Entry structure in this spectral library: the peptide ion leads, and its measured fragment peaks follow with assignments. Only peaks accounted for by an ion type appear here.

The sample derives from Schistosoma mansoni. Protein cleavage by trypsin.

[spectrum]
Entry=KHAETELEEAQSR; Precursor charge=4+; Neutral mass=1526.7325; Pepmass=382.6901
(110.072 440) <H immonium>
(112.087 105) <R-NH3 immonium>
(158.092 253) <y1-NH3>
(175.119 475) <y1>
(183.076 119) <int(AE-H2O)>
(200.103 40) <int(AQ)>
(201.087 25) <int(AE)>
(203.103 38) <int(ET-CO)>
(209.104 104) <int(HA)>
(213.086 34) <int(ET-H2O)>
(215.139 42) <int(EL-CO)>
(231.097 70) <int(ET)>
(231.124 126) <y4^2>
(241.083 200) <int(EE-H2O)>
(243.134 172) <int(EL)>
(245.124 96) <y2-NH3>
(249.134 32) <b2-NH3>
(259.092 57) <int(EE)>
(262.151 999) <y2>
(266.161 127) <b2>
(337.198 57) <b3>
(338.146 65) <int(HAE)>
(372.200 68) <y3-H2O>
(373.182 653) <y3-NH3>
(390.209 987) <y3>
(444.220 152) <y4-NH3>
(448.233 46) <b4-H2O>
(461.247 807) <y4>
(466.240 63) <b4>
(549.277 83) <b5-H2O>
(567.290 104) <b5>
(572.278 262) <y5-H2O>
(590.289 386) <y5>
(678.321 317) <b6-H2O>
(696.331 915) <b6>
(791.399 121) <b7-H2O>
(809.415 480) <b7>
(938.453 122) <b8>
Match confidence: very strong, 99%